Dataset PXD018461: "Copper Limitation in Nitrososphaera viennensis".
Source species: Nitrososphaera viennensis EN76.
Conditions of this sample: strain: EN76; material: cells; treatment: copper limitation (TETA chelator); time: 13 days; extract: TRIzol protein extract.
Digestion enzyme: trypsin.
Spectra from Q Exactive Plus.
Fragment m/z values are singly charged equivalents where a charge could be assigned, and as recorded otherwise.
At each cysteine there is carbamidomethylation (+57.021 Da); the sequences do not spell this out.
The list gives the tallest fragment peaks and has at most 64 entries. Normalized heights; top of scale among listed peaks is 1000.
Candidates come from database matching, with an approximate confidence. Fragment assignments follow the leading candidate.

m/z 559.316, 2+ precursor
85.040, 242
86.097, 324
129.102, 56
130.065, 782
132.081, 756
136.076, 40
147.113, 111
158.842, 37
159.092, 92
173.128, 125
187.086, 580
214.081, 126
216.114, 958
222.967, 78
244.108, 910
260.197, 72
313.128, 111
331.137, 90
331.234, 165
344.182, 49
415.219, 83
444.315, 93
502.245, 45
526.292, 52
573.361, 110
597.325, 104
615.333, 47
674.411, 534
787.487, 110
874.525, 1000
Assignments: 874.525 -> y8, 216.114 -> a2, 244.108 -> b2, 674.411 -> y6, 86.097 -> L/I immonium, 331.234 -> y3, 313.128 -> b3-H2O, 147.113 -> y1, 787.487 -> y7, 573.361 -> y5, 444.315 -> y4, 159.092 -> W immonium, 331.137 -> b3, 415.219 -> int(TELA), 260.197 -> y2, 129.102 -> y1-H2O, 344.182 -> int(ITE)
Candidate sequences:
1) GWSITELAIK (very high, 99%)
Elemental formula: C52H84N12O15; Monoisotopic mass: 1116.6179 Da; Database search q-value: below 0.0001; From protein: Voltage-gated potassium channel beta subunit family protein (NVIE_029640, A0A060HW33); Organism: Nitrososphaera viennensis; Neutral mass: 1116.617 Da; Order not shown by the fragments: G1-W2